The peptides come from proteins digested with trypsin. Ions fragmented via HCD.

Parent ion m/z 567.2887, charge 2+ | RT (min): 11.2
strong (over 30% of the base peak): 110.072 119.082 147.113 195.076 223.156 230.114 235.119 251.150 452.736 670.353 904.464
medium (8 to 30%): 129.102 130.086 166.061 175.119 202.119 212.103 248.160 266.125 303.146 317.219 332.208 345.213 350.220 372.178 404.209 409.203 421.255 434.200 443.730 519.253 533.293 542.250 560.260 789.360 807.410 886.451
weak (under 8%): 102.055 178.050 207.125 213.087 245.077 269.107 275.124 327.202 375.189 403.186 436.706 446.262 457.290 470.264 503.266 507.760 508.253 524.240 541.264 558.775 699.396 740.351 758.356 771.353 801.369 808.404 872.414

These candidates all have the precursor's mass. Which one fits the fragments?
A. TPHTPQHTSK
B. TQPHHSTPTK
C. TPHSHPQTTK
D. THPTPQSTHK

Result: B, TQPHHSTPTK. The counts of b and y ions that match are 1 for A, 12 for B, 3 for C and 2 for D.

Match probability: 99%
Identified fragments: {"147.113": "y1", "248.160": "y2", "345.213": "y3", "446.262": "y4", "533.293": "y5", "670.353": "y6", "807.410": "y7", "404.209": "y7++", "904.464": "y8", "452.736": "y8++", "230.114": "b2", "789.360": "b7", "129.102": "y1-H2O", "130.086": "y1-NH3", "327.202": "y3-H2O", "886.451": "y8-H2O", "443.730": "y8-H2O++", "507.760": "y9-H2O++", "508.253": "y9-NH3++", "212.103": "b2-H2O", "213.087": "b2-NH3", "771.353": "b7-H2O", "202.119": "a2", "558.775": "precursor-NH3++", "207.125": "internal PH-CO", "235.119": "internal PH", "275.124": "internal HH", "372.178": "internal PHH", "560.260": "internal PHHST", "110.072": "imm H"}